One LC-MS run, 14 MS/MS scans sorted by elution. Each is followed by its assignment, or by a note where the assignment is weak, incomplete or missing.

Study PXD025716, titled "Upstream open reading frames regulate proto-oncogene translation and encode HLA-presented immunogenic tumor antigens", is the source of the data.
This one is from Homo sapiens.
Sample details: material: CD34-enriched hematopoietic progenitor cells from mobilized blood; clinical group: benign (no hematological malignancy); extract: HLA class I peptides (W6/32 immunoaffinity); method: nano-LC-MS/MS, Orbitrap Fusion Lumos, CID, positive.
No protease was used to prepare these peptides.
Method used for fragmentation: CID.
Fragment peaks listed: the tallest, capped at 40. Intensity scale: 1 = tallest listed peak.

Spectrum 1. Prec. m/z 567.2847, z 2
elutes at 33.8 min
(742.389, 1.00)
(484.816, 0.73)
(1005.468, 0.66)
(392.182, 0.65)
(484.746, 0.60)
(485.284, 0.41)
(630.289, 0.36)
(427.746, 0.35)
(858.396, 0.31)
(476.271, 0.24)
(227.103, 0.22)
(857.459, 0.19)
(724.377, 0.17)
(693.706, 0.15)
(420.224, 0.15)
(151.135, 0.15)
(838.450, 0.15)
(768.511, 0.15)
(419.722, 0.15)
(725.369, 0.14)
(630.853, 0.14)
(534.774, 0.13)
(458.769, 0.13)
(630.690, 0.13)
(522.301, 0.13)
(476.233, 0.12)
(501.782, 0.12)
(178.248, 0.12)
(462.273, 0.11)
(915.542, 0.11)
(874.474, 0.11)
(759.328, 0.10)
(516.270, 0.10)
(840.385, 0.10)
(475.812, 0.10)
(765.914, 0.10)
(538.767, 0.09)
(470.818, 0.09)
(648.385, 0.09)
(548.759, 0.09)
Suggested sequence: KFVETHPEF [0.99]
PTMs: none; Protein: Adenosine deaminase 2 (ADA2, Q9NZK5)
Peak identities: internal PE (227.103) | y3 (392.182) | b7^2 (420.224) | b8-NH3^2 (476.233) | b8^2 (484.746) | y5 (630.289) | b6-H2O (724.377) | b6-NH3 (725.369) | b6 (742.389) | y6 (759.328) | y7-H2O (840.385) | y7 (858.396) | y8 (1005.468)

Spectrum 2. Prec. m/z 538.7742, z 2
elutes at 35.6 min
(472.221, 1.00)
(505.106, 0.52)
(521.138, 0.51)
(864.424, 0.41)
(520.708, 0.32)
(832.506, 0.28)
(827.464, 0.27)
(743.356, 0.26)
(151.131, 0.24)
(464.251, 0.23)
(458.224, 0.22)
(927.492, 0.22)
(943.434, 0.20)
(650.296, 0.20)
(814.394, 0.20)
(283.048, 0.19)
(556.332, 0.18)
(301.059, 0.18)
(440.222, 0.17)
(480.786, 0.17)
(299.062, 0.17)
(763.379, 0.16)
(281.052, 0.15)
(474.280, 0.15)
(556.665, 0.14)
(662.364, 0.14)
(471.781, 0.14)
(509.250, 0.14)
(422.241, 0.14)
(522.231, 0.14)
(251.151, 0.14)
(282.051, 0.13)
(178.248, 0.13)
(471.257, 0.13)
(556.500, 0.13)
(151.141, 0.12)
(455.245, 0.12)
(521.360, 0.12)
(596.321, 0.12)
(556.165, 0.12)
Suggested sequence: AEILQESRM [0.85]
PTMs: none; Protein: Tubulin-specific chaperone A (TBCA, O75347)
Peak identities: b8-H2O^2 (455.245) | b8^2 (464.251) | y4 (522.231) | y5 (650.296) | y6 (763.379) | b8 (927.492)

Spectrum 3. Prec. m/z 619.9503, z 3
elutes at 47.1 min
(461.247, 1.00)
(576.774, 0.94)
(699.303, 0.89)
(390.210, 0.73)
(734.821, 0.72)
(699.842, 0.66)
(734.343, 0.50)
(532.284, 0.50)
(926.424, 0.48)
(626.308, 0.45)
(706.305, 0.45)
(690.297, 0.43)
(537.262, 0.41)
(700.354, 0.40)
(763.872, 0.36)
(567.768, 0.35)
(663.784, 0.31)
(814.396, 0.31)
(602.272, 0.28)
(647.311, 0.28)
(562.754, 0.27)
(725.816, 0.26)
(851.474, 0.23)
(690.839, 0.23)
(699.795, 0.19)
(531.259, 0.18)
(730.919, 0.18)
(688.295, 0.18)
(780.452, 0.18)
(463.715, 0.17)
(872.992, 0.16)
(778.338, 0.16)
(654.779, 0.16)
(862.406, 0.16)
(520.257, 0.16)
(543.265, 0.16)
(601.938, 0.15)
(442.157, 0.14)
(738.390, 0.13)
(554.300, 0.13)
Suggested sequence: DDTQFVRFDSDAASQR [0.99]
PTMs: none; Protein: HLA class I histocompatibility antigen, A alpha chain (HLA-A, P04439)
Peak identities: y3 (390.210) | b4-H2O (442.157) | y4 (461.247) | y5 (532.284) | y14^3 (543.265) | b9^2 (562.754) | y10-H2O^2 (567.768) | y10^2 (576.774) | y11^2 (626.308) | y6 (647.311) | b11-H2O^2 (654.779) | b11^2 (663.784) | b6-H2O (688.295) | b12-H2O^2 (690.297) | y12-H2O^2 (690.839) | b12^2 (699.303) | y12^2 (699.842) | b6 (706.305) | b13-H2O^2 (725.816) | y7 (734.343) | b13^2 (734.821) | y13^2 (763.872) | b14^2 (778.338) | y14^2 (814.396) | b7 (862.406)

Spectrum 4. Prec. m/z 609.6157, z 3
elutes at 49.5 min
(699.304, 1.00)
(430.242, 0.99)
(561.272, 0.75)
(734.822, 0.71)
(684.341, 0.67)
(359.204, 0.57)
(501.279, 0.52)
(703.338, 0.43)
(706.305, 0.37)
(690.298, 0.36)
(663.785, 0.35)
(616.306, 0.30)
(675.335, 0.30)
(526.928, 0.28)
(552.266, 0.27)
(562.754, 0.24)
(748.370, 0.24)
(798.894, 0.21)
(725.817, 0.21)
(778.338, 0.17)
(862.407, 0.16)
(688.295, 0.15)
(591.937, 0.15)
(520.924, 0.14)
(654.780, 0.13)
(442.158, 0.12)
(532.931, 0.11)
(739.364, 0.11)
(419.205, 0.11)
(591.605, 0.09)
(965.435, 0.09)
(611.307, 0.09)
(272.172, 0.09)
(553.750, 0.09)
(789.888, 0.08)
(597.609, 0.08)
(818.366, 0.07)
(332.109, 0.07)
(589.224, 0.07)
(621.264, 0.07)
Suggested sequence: DDTQFVRFDSDAASPR [0.99]
PTMs: none
Peak identities: y2 (272.172) | b3 (332.109) | y3 (359.204) | internal RFD (419.205) | y4 (430.242) | b4-H2O (442.158) | y5 (501.279) | y14^3 (532.931) | y10-H2O^2 (552.266) | b9-H2O^2 (553.750) | y10^2 (561.272) | b9^2 (562.754) | b5-H2O (589.224) | y6 (616.306) | b11-H2O^2 (654.780) | b11^2 (663.785) | y12-H2O^2 (675.335) | y12^2 (684.341) | b6-H2O (688.295) | b12-H2O^2 (690.298) | b12^2 (699.304) | y7 (703.338) | b6 (706.305) | b13-H2O^2 (725.817) | b13^2 (734.822) | y13-H2O^2 (739.364) | y13^2 (748.370) | b14^2 (778.338) | y14-H2O^2 (789.888) | y14^2 (798.894) | y8 (818.366) | b7 (862.407) | y9 (965.435)

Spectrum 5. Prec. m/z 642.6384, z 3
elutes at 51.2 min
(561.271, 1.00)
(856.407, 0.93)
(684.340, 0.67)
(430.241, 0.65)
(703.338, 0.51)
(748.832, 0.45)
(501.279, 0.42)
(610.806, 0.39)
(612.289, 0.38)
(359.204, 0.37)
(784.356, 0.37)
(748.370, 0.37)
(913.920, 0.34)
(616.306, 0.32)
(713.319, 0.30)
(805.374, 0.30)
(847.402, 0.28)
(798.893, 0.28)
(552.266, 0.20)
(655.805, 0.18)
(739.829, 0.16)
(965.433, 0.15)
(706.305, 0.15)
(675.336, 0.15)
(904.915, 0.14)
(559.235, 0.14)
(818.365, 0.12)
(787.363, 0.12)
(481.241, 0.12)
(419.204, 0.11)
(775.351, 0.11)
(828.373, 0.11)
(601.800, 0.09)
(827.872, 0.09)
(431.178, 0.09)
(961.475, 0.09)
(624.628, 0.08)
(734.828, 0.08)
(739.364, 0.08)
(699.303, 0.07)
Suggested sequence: VDDTQFVRFDSDAASPR [0.99]
PTMs: none
Peak identities: y3 (359.204) | internal RFD (419.204) | y4 (430.241) | b4 (431.178) | b8^2 (481.241) | y5 (501.279) | y10-H2O^2 (552.266) | b5 (559.235) | y10^2 (561.271) | y11-H2O^2 (601.800) | y11^2 (610.806) | b10^2 (612.289) | y6 (616.306) | b11^2 (655.805) | y12-H2O^2 (675.336) | y12^2 (684.340) | y7 (703.338) | b6 (706.305) | b12^2 (713.319) | y13-H2O^2 (739.364) | b13-H2O^2 (739.829) | y13^2 (748.370) | b13^2 (748.832) | b14-H2O^2 (775.351) | b14^2 (784.356) | b7-H2O (787.363) | y14^2 (798.893) | b7 (805.374) | y8 (818.365) | b15^2 (827.872) | b15^2 13C (828.373) | y15-H2O^2 (847.402) | y15^2 (856.407) | y16-H2O^2 (904.915) | y16^2 (913.920) | b8 (961.475) | y9 (965.433)

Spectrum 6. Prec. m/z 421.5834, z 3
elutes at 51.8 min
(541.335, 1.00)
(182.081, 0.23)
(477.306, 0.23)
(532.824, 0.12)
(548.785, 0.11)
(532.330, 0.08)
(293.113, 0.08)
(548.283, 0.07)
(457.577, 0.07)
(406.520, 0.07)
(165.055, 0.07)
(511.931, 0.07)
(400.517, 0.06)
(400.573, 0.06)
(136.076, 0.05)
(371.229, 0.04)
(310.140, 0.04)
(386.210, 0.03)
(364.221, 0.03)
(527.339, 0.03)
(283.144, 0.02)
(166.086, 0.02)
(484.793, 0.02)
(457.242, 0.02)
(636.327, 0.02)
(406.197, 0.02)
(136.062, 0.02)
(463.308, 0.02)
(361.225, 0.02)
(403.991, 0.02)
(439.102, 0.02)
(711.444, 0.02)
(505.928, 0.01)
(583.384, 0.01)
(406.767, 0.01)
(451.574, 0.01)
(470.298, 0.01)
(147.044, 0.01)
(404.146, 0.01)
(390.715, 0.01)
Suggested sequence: KEIKDILIQY [0.90]
PTMs: none; Protein: Small ribosomal subunit protein uS9 (RPS16, P62249)
Peak identities: imm Y (136.076) | y1 (182.081) | y2-NH3 (293.113) | y2 (310.140) | b6^2 (364.221) | b3 (371.229) | y3-NH3 (406.197) | internal IKDI (470.298) | b8^2 (477.306) | b9-H2O^2 (532.330) | b9-NH3^2 (532.824) | b9^2 (541.335)

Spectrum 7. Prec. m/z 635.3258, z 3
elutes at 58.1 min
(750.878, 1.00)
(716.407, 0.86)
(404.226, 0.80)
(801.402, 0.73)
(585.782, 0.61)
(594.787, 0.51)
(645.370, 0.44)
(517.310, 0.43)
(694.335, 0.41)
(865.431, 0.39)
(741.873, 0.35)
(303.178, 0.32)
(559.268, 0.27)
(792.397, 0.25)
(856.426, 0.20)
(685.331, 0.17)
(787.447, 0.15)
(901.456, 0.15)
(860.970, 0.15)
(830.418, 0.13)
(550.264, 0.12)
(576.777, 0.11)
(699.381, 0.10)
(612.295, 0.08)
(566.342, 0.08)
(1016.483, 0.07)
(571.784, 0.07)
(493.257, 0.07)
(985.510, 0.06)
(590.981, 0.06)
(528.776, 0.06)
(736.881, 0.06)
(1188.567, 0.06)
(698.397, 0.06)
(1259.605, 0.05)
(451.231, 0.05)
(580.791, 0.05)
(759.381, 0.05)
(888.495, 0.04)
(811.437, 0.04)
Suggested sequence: DLRSWTAADTAAQITQR [0.99]
PTMs: none
Peak identities: y2 (303.178) | y3 (404.226) | b8^2 (451.231) | y9-H2O^2 (493.257) | y4 (517.310) | y10-H2O^2 (528.776) | b10-H2O^2 (550.264) | b10^2 (559.268) | b11-H2O^2 (585.782) | b11^2 (594.787) | y5 (645.370) | b13-H2O^2 (685.331) | b13^2 (694.335) | y6-H2O (698.397) | y6-NH3 (699.381) | y6 (716.407) | b14-H2O^2 (741.873) | b14^2 (750.878) | b6 (759.381) | y7 (787.447) | b15-H2O^2 (792.397) | b15^2 (801.402) | b7 (830.418) | b16-H2O^2 (856.426) | b16^2 (865.431) | y8 (888.495) | b8 (901.456) | y9-H2O (985.510) | b9 (1016.483) | b11 (1188.567) | b12 (1259.605)

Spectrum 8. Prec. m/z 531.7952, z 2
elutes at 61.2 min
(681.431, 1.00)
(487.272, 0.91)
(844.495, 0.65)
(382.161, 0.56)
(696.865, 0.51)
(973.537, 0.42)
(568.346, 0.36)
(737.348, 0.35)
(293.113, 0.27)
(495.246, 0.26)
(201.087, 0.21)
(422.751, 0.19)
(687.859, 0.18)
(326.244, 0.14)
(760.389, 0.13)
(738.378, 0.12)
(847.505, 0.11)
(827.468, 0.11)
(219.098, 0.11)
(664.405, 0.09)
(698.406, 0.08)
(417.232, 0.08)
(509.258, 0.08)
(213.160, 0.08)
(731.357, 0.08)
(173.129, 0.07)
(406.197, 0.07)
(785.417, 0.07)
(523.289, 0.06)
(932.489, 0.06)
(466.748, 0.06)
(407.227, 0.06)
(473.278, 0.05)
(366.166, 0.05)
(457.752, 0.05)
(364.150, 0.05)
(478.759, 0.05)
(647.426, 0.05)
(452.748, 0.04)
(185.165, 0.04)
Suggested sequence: VIINQIYEA [0.99]
PTMs: none; Protein: Arf-GAP with coiled-coil, ANK repeat and PH domain-containing protein 1 (ACAP1, Q15027)
Peak identities: a2 (185.165) | y2-H2O (201.087) | b2 (213.160) | y2 (219.098) | internal YE (293.113) | b3 (326.244) | y3-H2O (364.150) | y3 (382.161) | internal IYE (406.197) | y4 (495.246) | b5 (568.346) | b6-NH3 (664.405) | b6 (681.431) | y6 (737.348) | b7-NH3 (827.468) | b7 (844.495) | b8 (973.537)

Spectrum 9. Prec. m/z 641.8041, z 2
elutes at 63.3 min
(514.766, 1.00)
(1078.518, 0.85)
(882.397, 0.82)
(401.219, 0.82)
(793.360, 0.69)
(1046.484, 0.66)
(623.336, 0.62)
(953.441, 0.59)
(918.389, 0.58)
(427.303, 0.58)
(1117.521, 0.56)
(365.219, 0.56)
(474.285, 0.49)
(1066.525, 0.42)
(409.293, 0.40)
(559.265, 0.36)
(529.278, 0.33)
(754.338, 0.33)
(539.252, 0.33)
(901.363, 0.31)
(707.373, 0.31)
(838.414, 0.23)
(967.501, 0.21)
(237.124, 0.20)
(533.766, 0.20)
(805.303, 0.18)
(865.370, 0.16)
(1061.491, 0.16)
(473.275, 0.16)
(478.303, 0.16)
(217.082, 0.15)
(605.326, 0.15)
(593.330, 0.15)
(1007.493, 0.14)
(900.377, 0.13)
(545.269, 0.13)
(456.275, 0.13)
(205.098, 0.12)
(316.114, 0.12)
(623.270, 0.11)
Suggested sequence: SEIDMNDIKAF [0.99]
PTMs: none; Protein: Annexin A1 (ANXA1, P04083)
Peak identities: b2 (217.082) | y2 (237.124) | y3 (365.219) | y4 (478.303) | y9^2 (533.766) | b10^2 (559.265) | y5 (593.330) | y6 (707.373) | b7 (805.303) | y7 (838.414) | b8-H2O (900.377) | b8-NH3 (901.363) | b8 (918.389) | y8 (953.441) | b9 (1046.484) | y9 (1066.525) | b10 (1117.521)
Another precursor seems to contribute: AEDPNLNQPVW/2 at m/z 641.81, with y1 (205.098) | b3 (316.114) | y3 (401.219) | y4 (529.278) | b7 (754.338) | b8 (882.397) | y8 (967.501) | b10 (1078.518)

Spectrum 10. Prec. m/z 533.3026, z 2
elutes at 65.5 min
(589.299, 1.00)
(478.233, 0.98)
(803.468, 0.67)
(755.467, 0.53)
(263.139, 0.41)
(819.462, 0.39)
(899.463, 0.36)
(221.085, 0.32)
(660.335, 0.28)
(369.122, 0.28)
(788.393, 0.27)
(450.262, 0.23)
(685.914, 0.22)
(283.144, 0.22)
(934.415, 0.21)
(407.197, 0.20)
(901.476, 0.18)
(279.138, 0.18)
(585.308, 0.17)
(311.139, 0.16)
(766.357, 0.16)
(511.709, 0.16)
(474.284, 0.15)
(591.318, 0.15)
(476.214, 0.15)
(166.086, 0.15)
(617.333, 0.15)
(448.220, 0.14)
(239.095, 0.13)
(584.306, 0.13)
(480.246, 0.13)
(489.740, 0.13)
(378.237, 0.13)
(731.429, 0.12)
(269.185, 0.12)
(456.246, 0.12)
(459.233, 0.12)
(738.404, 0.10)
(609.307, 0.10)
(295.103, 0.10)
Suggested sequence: FVDKTVLPF [0.85]
PTMs: none
Peak identities: y1 (166.086) | y2 (263.139) | b5 (591.318) | b7 (803.468) | y7 (819.462)

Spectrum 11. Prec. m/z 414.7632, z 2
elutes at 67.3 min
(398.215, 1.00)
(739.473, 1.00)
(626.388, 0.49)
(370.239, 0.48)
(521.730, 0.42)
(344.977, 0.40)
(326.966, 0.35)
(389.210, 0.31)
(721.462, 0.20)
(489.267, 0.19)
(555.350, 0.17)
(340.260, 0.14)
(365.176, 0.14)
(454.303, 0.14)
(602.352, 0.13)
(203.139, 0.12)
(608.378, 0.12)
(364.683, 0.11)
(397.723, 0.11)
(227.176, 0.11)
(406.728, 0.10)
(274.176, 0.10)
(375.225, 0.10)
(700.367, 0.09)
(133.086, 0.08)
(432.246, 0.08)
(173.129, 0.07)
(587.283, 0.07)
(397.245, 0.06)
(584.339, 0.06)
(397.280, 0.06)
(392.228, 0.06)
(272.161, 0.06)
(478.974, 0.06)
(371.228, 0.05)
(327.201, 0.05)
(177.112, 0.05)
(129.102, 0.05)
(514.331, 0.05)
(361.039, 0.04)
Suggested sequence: LLLGGTALA [0.99]
PTMs: none; Protein: Neutrophil elastase (ELANE, P08246)
Peak identities: y2 (203.139) | b2 (227.176) | y3 (274.176) | b3 (340.260) | y4 (375.225) | b4 (397.280) | y5 (432.246) | b5 (454.303) | y6 (489.267) | b6 (555.350) | y7-H2O (584.339) | y7 (602.352) | b7-H2O (608.378) | b7 (626.388) | b8-H2O (721.462) | b8 (739.473)

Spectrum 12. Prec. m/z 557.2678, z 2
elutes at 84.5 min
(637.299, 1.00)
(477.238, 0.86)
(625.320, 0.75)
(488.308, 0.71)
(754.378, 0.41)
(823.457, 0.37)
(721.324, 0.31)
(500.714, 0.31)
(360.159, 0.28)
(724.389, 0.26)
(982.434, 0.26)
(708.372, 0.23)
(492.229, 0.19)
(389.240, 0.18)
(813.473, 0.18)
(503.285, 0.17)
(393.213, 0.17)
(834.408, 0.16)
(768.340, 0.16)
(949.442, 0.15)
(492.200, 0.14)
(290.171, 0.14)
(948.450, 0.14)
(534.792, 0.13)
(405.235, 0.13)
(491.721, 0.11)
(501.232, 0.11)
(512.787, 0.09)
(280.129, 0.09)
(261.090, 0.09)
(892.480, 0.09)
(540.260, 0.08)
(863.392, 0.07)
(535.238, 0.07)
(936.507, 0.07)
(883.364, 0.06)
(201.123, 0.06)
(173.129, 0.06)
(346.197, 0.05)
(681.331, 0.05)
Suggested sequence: TYPAGFMDVI [0.98]
PTMs: none
Peak identities: y3 (346.197) | y4 (477.238) | b6 (637.299) | y6 (681.331) | b7 (768.340) | b8 (883.364) | b9 (982.434)
Another precursor seems to contribute: MEVPTYLNF/2 at m/z 557.27, with b2 (261.090) | y2 (280.129) | b3 (360.159) | y3 (393.213) | b6 (721.324) | y6 (754.378) | b7 (834.408) | b8 (948.450)

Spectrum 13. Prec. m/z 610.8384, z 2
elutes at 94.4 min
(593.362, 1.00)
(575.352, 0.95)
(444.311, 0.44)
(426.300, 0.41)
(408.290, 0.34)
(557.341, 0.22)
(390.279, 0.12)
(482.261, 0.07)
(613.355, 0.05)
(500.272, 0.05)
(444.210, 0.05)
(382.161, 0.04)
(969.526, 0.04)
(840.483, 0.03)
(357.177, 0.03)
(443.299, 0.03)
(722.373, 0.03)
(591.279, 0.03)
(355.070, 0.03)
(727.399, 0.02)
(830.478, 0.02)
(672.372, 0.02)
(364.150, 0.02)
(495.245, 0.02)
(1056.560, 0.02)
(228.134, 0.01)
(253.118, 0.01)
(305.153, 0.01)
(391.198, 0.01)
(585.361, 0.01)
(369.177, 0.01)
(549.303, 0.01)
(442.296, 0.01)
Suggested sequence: unassigned

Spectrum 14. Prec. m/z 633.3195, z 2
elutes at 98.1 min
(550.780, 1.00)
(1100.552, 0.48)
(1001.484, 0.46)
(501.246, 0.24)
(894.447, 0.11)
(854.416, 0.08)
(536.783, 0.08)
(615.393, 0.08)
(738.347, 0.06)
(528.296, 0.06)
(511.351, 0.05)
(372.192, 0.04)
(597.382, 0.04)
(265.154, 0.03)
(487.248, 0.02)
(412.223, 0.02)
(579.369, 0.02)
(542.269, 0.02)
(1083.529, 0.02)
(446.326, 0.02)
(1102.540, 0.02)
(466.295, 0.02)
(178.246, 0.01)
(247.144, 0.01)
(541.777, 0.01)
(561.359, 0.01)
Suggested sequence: (pyro)-QIFRPDNFVF [0.99]
PTMs: cyclisation to pyroglutamate on the N-terminus
Peak identities: y2-H2O (247.144) | y2 (265.154) | b3 (372.192) | y3 (412.223) | b8^2 (501.246) | b4 (528.296) | b9-H2O^2 (541.777) | b9-NH3^2 (542.269) | b9^2 (550.780) | y6 (738.347) | b7 (854.416) | y7 (894.447) | b8 (1001.484) | b9-NH3 (1083.529) | b9 (1100.552)